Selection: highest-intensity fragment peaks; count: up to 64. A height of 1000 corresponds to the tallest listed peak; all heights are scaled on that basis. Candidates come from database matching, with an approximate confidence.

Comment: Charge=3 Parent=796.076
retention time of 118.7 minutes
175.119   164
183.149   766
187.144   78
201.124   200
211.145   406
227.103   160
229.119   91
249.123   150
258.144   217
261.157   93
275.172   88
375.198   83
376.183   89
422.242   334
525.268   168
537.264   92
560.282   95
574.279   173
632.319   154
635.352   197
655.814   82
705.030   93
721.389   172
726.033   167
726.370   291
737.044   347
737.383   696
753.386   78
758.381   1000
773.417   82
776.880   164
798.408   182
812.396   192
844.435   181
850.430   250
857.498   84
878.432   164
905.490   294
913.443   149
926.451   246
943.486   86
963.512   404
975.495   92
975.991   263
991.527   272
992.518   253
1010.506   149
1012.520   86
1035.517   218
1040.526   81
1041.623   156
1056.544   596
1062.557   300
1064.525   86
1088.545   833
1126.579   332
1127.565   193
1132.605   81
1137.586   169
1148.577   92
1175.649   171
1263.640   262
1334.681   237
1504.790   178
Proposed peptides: {"LPPEANLM[Oxidation]AVAHYLEALDFQK": "firm, 99%"}
PTMs: oxidation on M8
Formula: C109H168N26O32S
Calculated monoisotopic mass: 2385.2039 Da
Intensity explained: 51%
Bond coverage: 13 of 20
Source protein: Uptake hydrogenase large subunit (EHO51_17480, A0A3G8MAN2)
Residues: 220-240
Precursor neutral mass: 2385.206 Da
Labelled peaks:
| m/z | ion |
|---|---|
| 183.149 | a2 |
| 211.145 | b2 |
| 258.144 | y2-NH3 |
| 275.172 | y2 |
| 422.242 | y3 |
| 525.268 | int(PEANL) |
| 537.264 | y4 |
| 632.319 | y10^2 |
| 721.389 | y6 |
| 726.033 | y19^3 |
| 726.370 | y19^3 isotope |
| 758.381 | y20^3 |
| 850.430 | y7 |
| 963.512 | y8 |
| 975.495 | y17^2 |
| 1035.517 | b10-NH3 |
| 1056.544 | b19^2 |
| 1088.545 | y19^2 |
| 1126.579 | y9 |
| 1263.640 | y10 |
| 1334.681 | y11 |
| 1504.790 | y13 |

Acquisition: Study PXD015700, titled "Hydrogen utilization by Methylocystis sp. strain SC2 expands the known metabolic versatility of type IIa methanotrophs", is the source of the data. Material from Methylocystis hydrogenophila was analysed. The sample: strain: SC2; material: cells. Digest: trypsin. Instrument for these spectra: Q Exactive.